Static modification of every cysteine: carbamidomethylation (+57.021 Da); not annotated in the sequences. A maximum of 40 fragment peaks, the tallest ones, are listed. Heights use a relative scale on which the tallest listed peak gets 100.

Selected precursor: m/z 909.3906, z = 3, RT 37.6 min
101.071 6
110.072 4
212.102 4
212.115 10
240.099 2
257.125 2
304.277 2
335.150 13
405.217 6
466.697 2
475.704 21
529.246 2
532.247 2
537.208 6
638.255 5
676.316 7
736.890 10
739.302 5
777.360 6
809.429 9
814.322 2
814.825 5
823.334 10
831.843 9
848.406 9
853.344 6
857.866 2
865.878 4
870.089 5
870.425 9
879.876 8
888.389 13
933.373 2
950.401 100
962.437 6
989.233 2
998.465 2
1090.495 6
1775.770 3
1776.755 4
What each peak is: 335.150 = y2 +CR, 537.208 = y4 +SD, 638.255 = y5 +T, 739.302 = y6 +T, 853.344 = y7 +N, 950.401 = y8 +P, 475.704 = y8(2+), 532.247 = y9(2+) +I, 529.246 = b5, 676.316 = b6 +F, 777.360 = b7 +T, 848.406 = b8 +A, 962.437 = b9 +N, 1090.495 = b10 +Q, 831.843 = b15(2+), 1775.770 = b16 +I, 888.389 = b16(2+), 933.373 = y8-NH3, 466.697 = y8-H2O(2+), 823.334 = b15-NH3(2+), 879.876 = b16-NH3(2+), 212.102 = int. PN, 101.071 = imm(Q)
Best candidate: SRGNNFTANQNNDDNIPNTTSDCR as its M+1 isotope [90%]
Calculated mass: 2724.1542 Da | Explained intensity: 76% | Backbone bonds with an ion: 13 of 23 | Protein match: Zinc finger and BTB domain-containing protein 5 (ZBTB5, O15062) | Neutral mass: 2725.150 Da (M+1 peak)

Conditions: Material from Homo sapiens was analysed. Recorded for this sample: strain: U2OS; material: cells; method: Q Exactive HF. The digesting enzyme was trypsin. Fragmentation: HCD.